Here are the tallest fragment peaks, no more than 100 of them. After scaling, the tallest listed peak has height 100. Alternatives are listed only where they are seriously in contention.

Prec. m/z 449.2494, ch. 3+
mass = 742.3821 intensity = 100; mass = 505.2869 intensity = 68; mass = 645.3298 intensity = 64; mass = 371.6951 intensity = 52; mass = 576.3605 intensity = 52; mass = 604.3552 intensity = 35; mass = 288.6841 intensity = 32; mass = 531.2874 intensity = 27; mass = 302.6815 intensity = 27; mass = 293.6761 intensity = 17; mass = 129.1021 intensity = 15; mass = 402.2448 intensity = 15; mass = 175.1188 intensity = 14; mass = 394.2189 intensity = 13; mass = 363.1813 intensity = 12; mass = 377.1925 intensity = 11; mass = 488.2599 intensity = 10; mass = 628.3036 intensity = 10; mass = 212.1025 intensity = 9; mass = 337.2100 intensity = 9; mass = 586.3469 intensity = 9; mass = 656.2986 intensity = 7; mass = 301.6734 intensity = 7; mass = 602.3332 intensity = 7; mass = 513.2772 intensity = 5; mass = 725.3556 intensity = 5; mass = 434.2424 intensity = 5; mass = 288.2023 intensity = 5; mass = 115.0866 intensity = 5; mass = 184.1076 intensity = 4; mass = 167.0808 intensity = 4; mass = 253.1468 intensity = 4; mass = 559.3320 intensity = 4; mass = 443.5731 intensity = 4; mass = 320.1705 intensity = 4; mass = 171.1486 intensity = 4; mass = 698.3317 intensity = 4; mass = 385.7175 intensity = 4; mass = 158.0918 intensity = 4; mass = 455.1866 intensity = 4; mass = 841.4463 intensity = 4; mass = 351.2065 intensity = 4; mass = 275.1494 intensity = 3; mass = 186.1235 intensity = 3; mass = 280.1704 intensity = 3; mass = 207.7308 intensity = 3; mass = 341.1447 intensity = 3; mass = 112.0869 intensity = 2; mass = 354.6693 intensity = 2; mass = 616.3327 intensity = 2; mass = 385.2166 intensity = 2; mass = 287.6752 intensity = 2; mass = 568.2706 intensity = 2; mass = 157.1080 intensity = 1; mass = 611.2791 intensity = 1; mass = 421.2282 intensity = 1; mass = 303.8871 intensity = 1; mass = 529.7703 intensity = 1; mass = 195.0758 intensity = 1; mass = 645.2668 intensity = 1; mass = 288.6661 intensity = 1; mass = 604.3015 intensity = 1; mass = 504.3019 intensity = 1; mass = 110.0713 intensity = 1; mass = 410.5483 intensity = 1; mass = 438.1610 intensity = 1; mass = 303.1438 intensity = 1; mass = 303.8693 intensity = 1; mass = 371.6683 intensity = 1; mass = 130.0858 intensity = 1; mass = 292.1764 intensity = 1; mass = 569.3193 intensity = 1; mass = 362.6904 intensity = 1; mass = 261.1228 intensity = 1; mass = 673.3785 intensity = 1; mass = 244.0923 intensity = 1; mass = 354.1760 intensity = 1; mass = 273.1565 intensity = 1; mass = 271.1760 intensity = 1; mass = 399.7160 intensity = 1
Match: RYGKVPNENIR (confidence 0.99)
Modifications: none; Chemical formula: C58H96N20O17; Theoretical neutral mass: 1344.7262 Da; Explained intensity: 79%; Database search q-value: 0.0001; Protein match: Histone-lysine N-methyltransferase SMYD1 (SMYD1, Q8NB12); Taxon: Homo sapiens
Marked peaks:
m/z 112.0869: imm R-NH3
m/z 157.1080: y1-H2O
m/z 158.0918: y1-NH3
m/z 175.1188: y1
m/z 184.1076: int. PN-CO
m/z 186.1235: int. GK
m/z 212.1025: int. PN
m/z 244.0923: int. NE
m/z 253.1468: b4^2+
m/z 271.1760: y2-NH3
m/z 288.2023: y2
m/z 292.1764: a2
m/z 293.6761: b5-H2O^2+
m/z 302.6815: b5^2+
m/z 303.1438: b2-NH3
m/z 320.1705: b2
m/z 341.1447: int. PNE
m/z 351.2065: b6^2+
m/z 362.6904: y6-H2O^2+
m/z 363.1813: y6-NH3^2+
m/z 371.6951: y6^2+
m/z 377.1925: b3
m/z 385.2166: y3-NH3
m/z 399.7160: b7-NH3^2+
m/z 402.2448: y3
m/z 421.2282: y7^2+
m/z 443.5731: precursor-NH3^3+
m/z 455.1866: int. PNEN
m/z 488.2599: b4-NH3
m/z 505.2869: b4
m/z 513.2772: y4-H2O
m/z 529.7703: b9^2+
m/z 531.2874: y4
m/z 568.2706: int. PNENI
m/z 576.3605: a5
m/z 586.3469: b5-H2O
m/z 604.3552: b5
m/z 628.3036: y5-NH3
m/z 645.3298: y5
m/z 725.3556: y6-NH3
m/z 742.3821: y6
m/z 841.4463: y7

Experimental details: The sample under study is from Homo sapiens. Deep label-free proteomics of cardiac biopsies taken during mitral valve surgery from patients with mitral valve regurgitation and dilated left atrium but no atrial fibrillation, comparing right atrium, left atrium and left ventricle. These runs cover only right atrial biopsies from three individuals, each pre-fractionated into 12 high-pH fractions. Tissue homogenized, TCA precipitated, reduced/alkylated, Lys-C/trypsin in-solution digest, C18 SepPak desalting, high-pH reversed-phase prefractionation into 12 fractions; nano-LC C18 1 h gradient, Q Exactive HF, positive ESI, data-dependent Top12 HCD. Conditions of this sample: material: right atrium biopsy; clinical group: mitral valve regurgitation; fraction: 2. Proteins were subjected to digestion with trypsin. Ion dissociation was performed by HCD.